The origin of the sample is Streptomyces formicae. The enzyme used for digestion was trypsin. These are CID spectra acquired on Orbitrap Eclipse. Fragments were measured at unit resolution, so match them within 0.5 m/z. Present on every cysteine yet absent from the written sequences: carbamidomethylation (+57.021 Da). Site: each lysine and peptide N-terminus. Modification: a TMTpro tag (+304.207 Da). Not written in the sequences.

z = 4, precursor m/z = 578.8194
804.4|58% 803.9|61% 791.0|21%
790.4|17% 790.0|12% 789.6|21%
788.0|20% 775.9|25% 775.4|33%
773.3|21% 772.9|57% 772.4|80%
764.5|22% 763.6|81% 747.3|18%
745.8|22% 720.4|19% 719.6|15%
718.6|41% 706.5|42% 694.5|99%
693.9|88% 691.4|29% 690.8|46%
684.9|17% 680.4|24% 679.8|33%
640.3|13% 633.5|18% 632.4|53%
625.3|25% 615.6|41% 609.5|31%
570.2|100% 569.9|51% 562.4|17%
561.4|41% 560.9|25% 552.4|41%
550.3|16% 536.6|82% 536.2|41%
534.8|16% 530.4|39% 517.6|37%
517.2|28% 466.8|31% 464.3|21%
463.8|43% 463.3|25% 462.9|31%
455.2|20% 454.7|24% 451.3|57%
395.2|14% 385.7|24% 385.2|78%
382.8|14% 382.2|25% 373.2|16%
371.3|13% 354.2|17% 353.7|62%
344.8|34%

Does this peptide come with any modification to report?
No modification to report.

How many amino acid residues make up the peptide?
15 residues long.

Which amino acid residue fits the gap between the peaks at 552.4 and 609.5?
Taking the difference yields 57.1, in agreement with glycine (G), residue mass 57.0.

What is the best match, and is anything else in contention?
1) LTLHYTTDHYGPGTK: 0.99

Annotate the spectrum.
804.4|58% [unknown] 803.9|61% [b11^2] 791.0|21% [unknown]
790.4|17% [unknown] 790.0|12% [unknown] 789.6|21% [unknown]
788.0|20% [unknown] 775.9|25% [unknown] 775.4|33% [b10^2]
773.3|21% [unknown] 772.9|57% [unknown] 772.4|80% [y11^2]
764.5|22% [unknown] 763.6|81% [unknown] 747.3|18% [unknown]
745.8|22% [unknown] 720.4|19% [unknown] 719.6|15% [unknown]
718.6|41% [unknown] 706.5|42% [y4] 694.5|99% [unknown]
693.9|88% [b9^2] 691.4|29% [unknown] 690.8|46% [y10^2]
684.9|17% [unknown] 680.4|24% [unknown] 679.8|33% [unknown]
640.3|13% [y9^2] 633.5|18% [b3 13C] 632.4|53% [b3]
625.3|25% [b8^2] 615.6|41% [unknown] 609.5|31% [y3]
570.2|100% [unknown] 569.9|51% [unknown] 562.4|17% [unknown]
561.4|41% [unknown] 560.9|25% [unknown] 552.4|41% [y2]
550.3|16% [unknown] 536.6|82% [unknown] 536.2|41% [unknown]
534.8|16% [unknown] 530.4|39% [unknown] 517.6|37% [unknown]
517.2|28% [unknown] 466.8|31% [b5^2] 464.3|21% [unknown]
463.8|43% [unknown] 463.3|25% [unknown] 462.9|31% [unknown]
455.2|20% [unknown] 454.7|24% [unknown] 451.3|57% [y1]
395.2|14% [unknown] 385.7|24% [unknown] 385.2|78% [b4^2]
382.8|14% [unknown] 382.2|25% [unknown] 373.2|16% [unknown]
371.3|13% [unknown] 354.2|17% [unknown] 353.7|62% [unknown]
344.8|34% [unknown]

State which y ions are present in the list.
y1, y2, y3, y4, y9, y10 and y11.

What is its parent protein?
Putative lipoprotein oligopeptide binding protein (KY5_1458c, A0A291Q4Q0), residues 373 to 387.

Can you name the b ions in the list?
b3, b4, b5, b8, b9, b10 and b11.

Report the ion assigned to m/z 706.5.
That peak, m/z 706.5, is y4: the last 4 residues (PGTK), charge 1+.